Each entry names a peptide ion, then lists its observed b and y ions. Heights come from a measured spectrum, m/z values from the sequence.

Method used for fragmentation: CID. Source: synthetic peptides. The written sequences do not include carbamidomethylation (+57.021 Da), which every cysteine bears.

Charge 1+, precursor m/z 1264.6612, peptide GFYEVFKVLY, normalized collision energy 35
mass=394.234;height=1 y3|mass=497.203;height=4 b4|mass=522.329;height=8 y4|mass=596.271;height=25 b5|mass=669.397;height=10 y5|
mass=743.340;height=36 b6|mass=768.465;height=1 y6|mass=871.435;height=13 b7|mass=897.508;height=2 y7|mass=970.503;height=100 b8|
mass=1060.571;height=1 y8|mass=1083.587;height=55 b9

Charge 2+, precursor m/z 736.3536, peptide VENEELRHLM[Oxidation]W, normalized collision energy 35
mass=229.118;height=2 b2|mass=343.161;height=3 b3|mass=352.133;height=16 y2|mass=435.719;height=1 b7(2+)|mass=436.234;height=1 y6(2+)|
mass=465.217;height=5 y3|mass=472.204;height=3 b4|mass=504.249;height=10 b8(2+)|mass=560.791;height=39 b9(2+)|mass=565.277;height=5 y8(2+)|
mass=601.246;height=3 b5|mass=602.276;height=47 y4|mass=622.298;height=39 y9(2+)|mass=634.309;height=100 b10(2+)|mass=686.819;height=10 y10(2+)|
mass=714.330;height=11 b6|mass=758.377;height=16 y5|mass=870.432;height=21 b7|mass=871.461;height=17 y6|mass=1000.503;height=9 y7|
mass=1007.490;height=19 b8|mass=1120.575;height=37 b9|mass=1129.546;height=3 y8|mass=1243.589;height=5 y9|mass=1267.610;height=2 b10|
mass=1372.631;height=1 y10

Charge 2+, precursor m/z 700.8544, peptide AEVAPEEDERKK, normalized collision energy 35
mass=201.087;height=5 b2|mass=275.208;height=1 y2|mass=300.155;height=23 b3|mass=371.193;height=10 b4|mass=402.714;height=1 y6(2+)|
mass=431.309;height=10 y3|mass=467.235;height=1 y7(2+)|mass=468.245;height=1 b5|mass=515.762;height=73 y8(2+)|mass=551.280;height=43 y9(2+)|
mass=560.352;height=20 y4|mass=597.288;height=3 b6|mass=600.815;height=48 y10(2+)|mass=627.802;height=4 b11(2+)|mass=665.336;height=4 y11(2+)|
mass=675.378;height=9 y5|mass=726.330;height=3 b7|mass=804.421;height=11 y6|mass=841.357;height=5 b8|mass=933.464;height=5 y7|
mass=970.400;height=5 b9|mass=1030.516;height=100 y8|mass=1101.553;height=16 y9|mass=1126.501;height=5 b10|mass=1200.622;height=4 y10|
mass=1254.596;height=13 b11|mass=1329.664;height=1 y11

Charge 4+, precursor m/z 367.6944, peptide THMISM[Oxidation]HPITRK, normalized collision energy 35
mass=120.061;height=3 b2(2+)|mass=147.113;height=4 y1|mass=152.111;height=1 y2(2+)|mass=173.120;height=1 y4(3+)|mass=185.581;height=4 b3(2+)|
mass=205.471;height=2 y5(3+)|mass=239.114;height=37 b2|mass=242.123;height=3 b4(2+)|mass=251.157;height=4 y6(3+)|mass=259.176;height=2 y4(2+)|
mass=285.460;height=10 b7(3+)|mass=285.639;height=10 b5(2+)|mass=300.169;height=4 y7(3+)|mass=303.214;height=7 y2|mass=307.703;height=33 y5(2+)|
mass=317.811;height=7 b8(3+)|mass=329.180;height=14 y8(3+)|mass=355.505;height=16 b9(3+)|mass=359.157;height=60 b6(2+)|mass=370.154;height=3 b3|
mass=376.232;height=18 y6(2+)|mass=389.188;height=9 b10(3+)|mass=404.262;height=12 y3|mass=410.555;height=13 y10(3+)|mass=441.222;height=9 b11(3+)|
mass=449.750;height=34 y7(2+)|mass=456.241;height=23 y11(3+)|mass=476.212;height=10 b8(2+)|mass=483.238;height=8 b4|mass=493.266;height=100 y8(2+)|
mass=517.346;height=3 y4|mass=532.754;height=1 b9(2+)|mass=549.808;height=19 y9(2+)|mass=570.270;height=1 b5|mass=583.278;height=1 b10(2+)|
mass=614.398;height=5 y5|mass=615.328;height=4 y10(2+)|mass=717.306;height=1 b6|mass=751.457;height=1 y6|mass=854.365;height=1 b7

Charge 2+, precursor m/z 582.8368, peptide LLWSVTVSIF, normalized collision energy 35
mass=166.086;height=4 y1|mass=227.175;height=4 b2|mass=279.170;height=4 y2|mass=366.202;height=2 y3|mass=413.255;height=1 b3|
mass=500.287;height=100 b4|mass=566.318;height=8 y5|mass=599.355;height=1 b5|mass=665.387;height=1 y6|mass=700.403;height=1 b6|
mass=752.419;height=1 y7|mass=799.471;height=6 b7|mass=886.503;height=12 b8|mass=938.498;height=1 y8|mass=999.587;height=19 b9|
mass=1051.582;height=23 y9

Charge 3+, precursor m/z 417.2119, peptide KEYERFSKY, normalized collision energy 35
mass=182.081;height=22 y1|mass=199.108;height=1 y3(2+)|mass=258.145;height=1 b2|mass=272.642;height=1 y4(2+)|mass=275.629;height=1 b4(2+)|
mass=310.176;height=1 y2|mass=350.692;height=16 y5(2+)|mass=353.680;height=1 b5(2+)|mass=415.214;height=1 y6(2+)|mass=421.208;height=1 b3|
mass=427.214;height=1 b6(2+)|mass=470.730;height=5 b7(2+)|mass=496.745;height=61 y7(2+)|mass=534.777;height=35 b8(2+)|mass=544.277;height=80 y4|
mass=550.251;height=1 b4|mass=561.267;height=100 y8(2+)|mass=700.378;height=1 y5|mass=706.352;height=1 b5|mass=829.420;height=2 y6|
mass=940.452;height=6 b7

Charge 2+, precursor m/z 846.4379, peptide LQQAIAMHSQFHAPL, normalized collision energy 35
mass=242.150;height=1 b2|mass=300.192;height=2 y3|mass=370.208;height=1 b3|mass=400.208;height=1 y7(2+)|mass=437.251;height=2 y4|
mass=441.246;height=2 b4|mass=447.237;height=1 b8(2+)|mass=534.258;height=1 y9(2+)|mass=554.330;height=2 b5|mass=584.319;height=3 y5|
mass=625.367;height=3 b6|mass=626.319;height=2 y11(2+)|mass=628.316;height=2 b11(2+)|mass=661.837;height=2 y12(2+)|mass=696.846;height=36 b12(2+)|
mass=712.378;height=2 y6|mass=725.867;height=4 y13(2+)|mass=732.364;height=100 b13(2+)|mass=756.407;height=3 b7|mass=780.891;height=5 b14(2+)|
mass=799.410;height=6 y7|mass=893.466;height=5 b8|mass=936.469;height=7 y8|mass=980.498;height=2 b9|mass=1067.509;height=6 y9|
mass=1108.557;height=5 b10|mass=1138.546;height=12 y10|mass=1251.630;height=4 y11|mass=1255.625;height=9 b11|mass=1322.667;height=3 y12|
mass=1392.684;height=5 b12|mass=1450.726;height=1 y13|mass=1463.721;height=12 b13

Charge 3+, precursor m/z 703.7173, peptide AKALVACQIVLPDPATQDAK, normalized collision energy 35
mass=200.139;height=1 b2|mass=218.150;height=2 y2|mass=242.168;height=1 b5(2+)|mass=333.177;height=1 y3|mass=365.690;height=4 y7(2+)|
mass=384.261;height=2 b4|mass=423.204;height=1 y8(2+)|mass=461.235;height=2 y4|mass=471.730;height=68 y9(2+)|mass=478.273;height=3 b9(2+)|
mass=483.329;height=10 b5|mass=528.272;height=30 y10(2+)|mass=554.366;height=3 b6|mass=577.806;height=2 y11(2+)|mass=584.350;height=43 b11(2+)|
mass=632.876;height=2 b12(2+)|mass=633.320;height=2 y6|mass=634.348;height=1 y12(2+)|mass=690.389;height=9 b13(2+)|mass=698.378;height=1 y13(2+)|
mass=714.397;height=1 b7|mass=730.373;height=17 y7|mass=774.434;height=1 b15(2+)|mass=778.393;height=3 y14(2+)|mass=813.911;height=1 y15(2+)|
mass=824.958;height=1 b16(2+)|mass=845.400;height=3 y8|mass=942.453;height=100 y9|mass=955.506;height=5 y18(2+)|mass=955.539;height=5 b9|
mass=982.019;height=1 b19(2+)|mass=1054.608;height=12 b10|mass=1055.537;height=21 y10|mass=1154.605;height=3 y11|mass=1167.692;height=22 b11|
mass=1379.771;height=1 b13

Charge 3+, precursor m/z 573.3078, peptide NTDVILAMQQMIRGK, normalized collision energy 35
mass=204.134;height=1 y2|mass=216.098;height=10 b2|mass=237.163;height=1 y4(2+)|mass=331.125;height=5 b3|mass=360.235;height=2 y3|
mass=366.713;height=1 y6(2+)|mass=430.193;height=6 b4|mass=473.319;height=4 y4|mass=496.262;height=18 y8(2+)|mass=531.781;height=12 y9(2+)|
mass=543.277;height=5 b5|mass=588.323;height=23 y10(2+)|mass=604.360;height=2 y5|mass=644.865;height=47 y11(2+)|mass=656.361;height=2 b6|
mass=694.399;height=32 y12(2+)|mass=727.398;height=5 b7|mass=732.419;height=5 y6|mass=751.913;height=100 y13(2+)|mass=757.895;height=2 b13(2+)|
mass=786.405;height=2 b14(2+)|mass=802.437;height=13 y14(2+)|mass=858.439;height=2 b8|mass=860.477;height=1 y7|mass=986.498;height=1 b9|
mass=991.518;height=1 y8|mass=1062.555;height=1 y9|mass=1114.556;height=1 b10|mass=1175.639;height=1 y10|mass=1245.597;height=1 b11|
mass=1358.681;height=1 b12

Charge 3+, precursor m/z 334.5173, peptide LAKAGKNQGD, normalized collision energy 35
mass=134.045;height=4 y1|mass=157.115;height=4 b3(2+)|mass=185.128;height=4 b2|mass=191.066;height=2 y2|mass=221.145;height=1 b5(2+)|
mass=281.135;height=1 y5(2+)|mass=285.192;height=1 b6(2+)|mass=309.646;height=1 y6(2+)|mass=313.223;height=2 b3|mass=319.125;height=2 y3|
mass=342.214;height=1 b7(2+)|mass=345.164;height=1 y7(2+)|mass=384.261;height=1 b4|mass=406.243;height=2 b8(2+)|mass=409.212;height=19 y8(2+)|
mass=434.754;height=8 b9(2+)|mass=441.282;height=1 b5|mass=444.730;height=100 y9(2+)|mass=561.263;height=1 y5|mass=569.377;height=1 b6|
mass=618.284;height=1 y6|mass=689.321;height=2 y7|mass=817.416;height=1 y8

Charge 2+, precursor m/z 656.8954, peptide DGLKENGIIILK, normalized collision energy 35
mass=260.197;height=6 y2|mass=286.140;height=2 b3|mass=329.164;height=1 b6(2+)|mass=373.281;height=6 y3|mass=414.217;height=2 b8(2+)|
mass=414.235;height=2 b4|mass=450.282;height=1 y8(2+)|mass=470.759;height=4 b9(2+)|mass=486.365;height=6 y4|mass=514.329;height=30 y9(2+)|
mass=527.301;height=4 b10(2+)|mass=543.277;height=13 b5|mass=570.871;height=6 y10(2+)|mass=599.382;height=100 y11(2+)|mass=599.449;height=100 y5|
mass=714.342;height=1 b7|mass=770.513;height=13 y7|mass=827.426;height=9 b8|mass=899.556;height=31 y8|mass=940.510;height=17 b9|
mass=1027.651;height=7 y9|mass=1053.594;height=14 b10|mass=1140.735;height=1 y10|mass=1166.678;height=8 b11|mass=1197.757;height=1 y11